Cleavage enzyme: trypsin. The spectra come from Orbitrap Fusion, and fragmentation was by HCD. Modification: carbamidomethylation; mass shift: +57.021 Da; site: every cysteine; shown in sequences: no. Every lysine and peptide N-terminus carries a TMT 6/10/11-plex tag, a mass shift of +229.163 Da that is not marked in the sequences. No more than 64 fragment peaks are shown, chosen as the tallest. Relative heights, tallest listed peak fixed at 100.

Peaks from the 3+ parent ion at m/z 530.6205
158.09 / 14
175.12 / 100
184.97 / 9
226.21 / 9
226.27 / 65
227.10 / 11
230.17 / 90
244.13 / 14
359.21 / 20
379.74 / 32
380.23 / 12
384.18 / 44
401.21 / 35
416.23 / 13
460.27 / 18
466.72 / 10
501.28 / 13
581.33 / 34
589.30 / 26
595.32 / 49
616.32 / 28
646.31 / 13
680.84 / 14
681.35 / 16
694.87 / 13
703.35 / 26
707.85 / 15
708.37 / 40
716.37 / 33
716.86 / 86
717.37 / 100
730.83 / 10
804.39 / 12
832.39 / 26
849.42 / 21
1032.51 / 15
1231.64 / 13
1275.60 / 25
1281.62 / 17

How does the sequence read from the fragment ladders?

With a charge of 3+, the precursor at m/z 530.6205 amounts to 1588.840 Da as a neutral molecule.

y ions in order from the C-terminus, measured from water plus a proton (19.018):
y1 175.12: +156.10 = R
y3 401.21: +226.09 = a gap that could be E + P
y(n) 1231.64: +830.43 = a gap, left open
Delta (MH+ - last y): 358.21 = E with the terminal +229.16

The b ions, taken from the N-terminus, build up from a proton (1.007):
b1 359.21: +358.20 = E with the terminal +229.16
b2 460.27: +101.06 = T
b3 589.30: +129.03 = E
b4 703.35: +114.05 = N
b5 832.39: +129.04 = E

Across the two ladders, b 832.39 to the complement of y 401.21: 357.25 = K(+229.16)

These steps get as far as ETENEK<gap 226.09>R, leaving the gaps open.

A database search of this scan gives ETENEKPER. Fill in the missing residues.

- PE: calculated 226.095, observed 226.09
Its calculated mass is 1588.846 Da, and the precursor gives 1588.840.

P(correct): 0.99
Peaks accounted for: 175.12: y1+ | 230.17: intact tag | 595.32: b6++ | 384.18: y3-NH3+ | 708.37: b8++ | 401.21: y3+ | 379.74: y4++ | 616.32: y8++ | 832.39: b5+ | 589.30: b3+ | 703.35: b4+ | 359.21: b1+ | 460.27: b2+ | 158.09: y1-NH3+ | 501.28: y6++ | 1231.64: y8+ | 804.39: a5+ | 227.10: int. PE